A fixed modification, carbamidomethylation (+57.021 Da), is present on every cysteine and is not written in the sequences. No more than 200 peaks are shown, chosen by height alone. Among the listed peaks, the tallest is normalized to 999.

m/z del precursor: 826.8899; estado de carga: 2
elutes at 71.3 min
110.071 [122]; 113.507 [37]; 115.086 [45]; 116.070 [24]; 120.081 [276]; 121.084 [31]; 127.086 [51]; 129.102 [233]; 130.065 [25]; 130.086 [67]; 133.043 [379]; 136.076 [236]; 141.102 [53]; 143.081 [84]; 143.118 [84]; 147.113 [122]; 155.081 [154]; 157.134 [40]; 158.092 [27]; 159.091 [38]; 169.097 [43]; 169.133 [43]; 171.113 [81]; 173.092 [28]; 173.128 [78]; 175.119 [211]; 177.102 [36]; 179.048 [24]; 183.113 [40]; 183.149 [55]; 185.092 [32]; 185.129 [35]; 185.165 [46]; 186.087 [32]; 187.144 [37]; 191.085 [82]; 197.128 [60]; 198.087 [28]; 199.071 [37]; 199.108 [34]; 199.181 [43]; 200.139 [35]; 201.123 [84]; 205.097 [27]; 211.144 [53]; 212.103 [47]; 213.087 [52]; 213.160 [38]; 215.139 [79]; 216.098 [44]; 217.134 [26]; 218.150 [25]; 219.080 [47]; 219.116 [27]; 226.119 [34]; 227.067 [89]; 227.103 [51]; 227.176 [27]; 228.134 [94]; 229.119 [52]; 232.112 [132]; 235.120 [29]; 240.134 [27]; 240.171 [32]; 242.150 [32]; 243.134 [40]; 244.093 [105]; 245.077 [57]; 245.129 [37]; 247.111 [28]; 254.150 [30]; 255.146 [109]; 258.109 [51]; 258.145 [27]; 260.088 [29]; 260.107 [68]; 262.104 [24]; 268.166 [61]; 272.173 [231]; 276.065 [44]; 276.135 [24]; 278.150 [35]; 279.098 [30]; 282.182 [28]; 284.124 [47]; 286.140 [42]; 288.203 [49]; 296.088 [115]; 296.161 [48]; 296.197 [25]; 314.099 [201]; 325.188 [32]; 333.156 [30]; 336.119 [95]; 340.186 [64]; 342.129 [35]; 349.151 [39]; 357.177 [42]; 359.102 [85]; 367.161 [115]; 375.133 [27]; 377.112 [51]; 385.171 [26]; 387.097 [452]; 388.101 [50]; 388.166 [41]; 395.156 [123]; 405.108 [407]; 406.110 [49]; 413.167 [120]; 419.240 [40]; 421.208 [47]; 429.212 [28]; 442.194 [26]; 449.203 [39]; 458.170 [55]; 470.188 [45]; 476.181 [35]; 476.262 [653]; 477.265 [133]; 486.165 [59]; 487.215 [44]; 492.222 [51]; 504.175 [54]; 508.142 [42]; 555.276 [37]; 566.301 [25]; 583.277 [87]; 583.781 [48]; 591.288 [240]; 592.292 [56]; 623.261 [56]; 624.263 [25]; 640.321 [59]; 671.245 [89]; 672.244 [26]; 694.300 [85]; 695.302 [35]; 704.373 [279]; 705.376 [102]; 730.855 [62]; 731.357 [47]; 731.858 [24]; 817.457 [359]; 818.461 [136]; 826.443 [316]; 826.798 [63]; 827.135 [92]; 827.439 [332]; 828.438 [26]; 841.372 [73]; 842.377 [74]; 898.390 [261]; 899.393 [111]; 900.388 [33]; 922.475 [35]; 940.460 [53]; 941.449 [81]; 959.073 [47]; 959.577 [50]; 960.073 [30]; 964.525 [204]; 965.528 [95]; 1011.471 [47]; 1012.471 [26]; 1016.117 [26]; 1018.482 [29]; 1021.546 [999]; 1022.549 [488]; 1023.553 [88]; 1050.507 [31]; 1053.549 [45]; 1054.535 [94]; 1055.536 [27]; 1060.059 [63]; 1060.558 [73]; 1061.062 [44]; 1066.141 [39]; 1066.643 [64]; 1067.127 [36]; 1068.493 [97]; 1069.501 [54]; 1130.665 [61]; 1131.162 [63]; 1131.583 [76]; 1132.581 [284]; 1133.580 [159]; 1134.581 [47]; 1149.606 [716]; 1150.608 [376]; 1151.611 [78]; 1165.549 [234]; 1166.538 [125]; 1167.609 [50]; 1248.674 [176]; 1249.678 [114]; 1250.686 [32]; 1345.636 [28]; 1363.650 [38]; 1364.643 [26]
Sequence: EDCVQGFLLDGFPR
Confidence: near certain, 99%
Formula: C73H109N19O23S
Calculated monoisotopic mass: 1651.7664 Da
Precursor error: -0.7 ppm
Matched intensity: 52%
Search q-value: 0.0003
Measured neutral mass: 1651.765 Da
Marked peaks: y1 (175.119); y2 (272.173); y3 (419.240); y4 (476.262); y5 (591.288); y6 (704.373); y7 (817.457); y8 (964.525); y9 (1021.546); y10 (1149.606); y11 (1248.674); b2 (245.077); b3 (405.108); b4 (504.175); y1-17 (158.092); y2-17 (255.146); y10-17 (1132.581); y10-18^2+ (566.301); b2-18 (227.067); b3-18 (387.097); b4-18 (486.165); b6-18 (671.245); a3 (377.112); a4 (476.181); internal GF-28 (177.102); internal QG (186.087); internal LL-28 (199.181); internal VQ-28 (200.139); internal LD-28 (201.123); internal GF (205.097); internal FP-28 (217.134); internal LL (227.176); internal VQ (228.134); internal LD (229.119); internal CV-28 (232.112); internal FP (245.129); internal CV (260.107); internal DC (276.065); internal LDG (286.140); internal QGF (333.156); internal DCV (375.133); internal CVQ (388.166); immonium F (120.081); immonium C(cam) (133.043); immonium F isotope (121.084); b3-18 isotope (388.101); b3 isotope (406.110); y4 isotope (477.265); y5 isotope (592.292); b6-18 isotope (672.244); y6 isotope (705.376); y7 isotope (818.461); y8 isotope (965.528); y9 isotope (1022.549); y9 2nd isotope (1023.553); y10-17 isotope (1133.580); y10-17 2nd isotope (1134.581); y10 isotope (1150.608); y10 2nd isotope (1151.611); y11 isotope (1249.678); y11 2nd isotope (1250.686)

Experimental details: Cleavage enzyme: trypsin. Acquisition details: instrument Orbitrap Exploris 480, fragmentation HCD.